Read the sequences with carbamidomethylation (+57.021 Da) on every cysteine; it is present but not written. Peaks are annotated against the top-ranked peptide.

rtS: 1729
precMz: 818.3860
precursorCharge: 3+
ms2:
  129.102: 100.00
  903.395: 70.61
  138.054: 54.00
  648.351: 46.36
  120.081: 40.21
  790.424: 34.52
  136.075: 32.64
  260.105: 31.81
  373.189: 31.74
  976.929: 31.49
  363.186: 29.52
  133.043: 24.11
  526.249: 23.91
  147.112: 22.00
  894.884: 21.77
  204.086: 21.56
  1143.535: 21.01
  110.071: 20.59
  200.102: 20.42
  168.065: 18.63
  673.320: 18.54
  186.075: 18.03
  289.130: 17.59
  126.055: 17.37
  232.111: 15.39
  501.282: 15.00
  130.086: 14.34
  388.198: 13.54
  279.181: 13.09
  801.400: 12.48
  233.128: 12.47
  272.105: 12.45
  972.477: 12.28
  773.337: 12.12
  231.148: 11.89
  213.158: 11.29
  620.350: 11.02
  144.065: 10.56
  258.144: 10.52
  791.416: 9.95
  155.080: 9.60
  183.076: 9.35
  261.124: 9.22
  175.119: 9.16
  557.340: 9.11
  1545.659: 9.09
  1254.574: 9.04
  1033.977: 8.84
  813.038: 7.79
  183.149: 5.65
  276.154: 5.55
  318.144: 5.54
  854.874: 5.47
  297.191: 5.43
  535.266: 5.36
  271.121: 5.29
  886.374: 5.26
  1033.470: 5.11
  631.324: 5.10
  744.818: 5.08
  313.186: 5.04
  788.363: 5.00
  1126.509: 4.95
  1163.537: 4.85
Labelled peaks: 147.112 = y1 +K; 276.154 = y2 +E; 363.186 = y3 +S; 526.249 = y4 +Y; 673.320 = y5 +F; 801.400 = y6 +K; 972.477 = y8 +GN; 1143.535 = y10 +GN; 744.818 = y13²⁺ +GCQ; 1545.659 = y14 +G; 773.337 = y14²⁺; 854.874 = y15²⁺ +Y; 903.395 = y16²⁺ +P; 976.929 = y17²⁺ +F; 1033.470 = y18²⁺ +L; 289.130 = b2 +KC; 388.198 = b3 +V; 501.282 = b4 +L; 648.351 = b5 +F; 129.102 = y1-H2O; 130.086 = y1-NH3; 258.144 = y2-H2O; 1126.509 = y10-NH3; 1254.574 = y11-NH3; 894.884 = y16-NH3²⁺; 271.121 = b2-H2O; 272.105 = b2-NH3; 631.324 = b5-NH3; 213.158 = VL internal; 232.111 = CV-CO internal; 233.128 = PY-CO internal; 260.105 = CV internal; 261.124 = PY internal; 318.144 = PYG internal; 373.189 = CVL internal; 120.081 = immonium F; 133.043 = immonium C(cam); 136.075 = immonium Y; 1033.977 = y18²⁺ M+1
Putative peptide: KCVLFPYGGCQGNGNKFYSEK [0.99]
Mods: only the fixed ones; Molecular formula: C109H161N29O32S2; Theoretical neutral mass: 2452.1304 Da; Precursor error: +2.4 ppm; Explained intensity: 70%; Cleavages seen: 15 of 20; Protein: Protein AMBP (AMBP, P02760); Location: 311-331; Measured neutral mass: 2452.136 Da; Residues whose order the peaks leave open: K1-C2, G9-Q11, G12-N13, G14-N15

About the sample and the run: Source organism: Homo sapiens. Experimental condition: material: urine; clinical group: healthy; extract: protein fraction (ultrafiltration retentate, digested); fraction: fraction 7-9; method: LC-MS/MS, Q Exactive. Peptide fragmentation: HCD.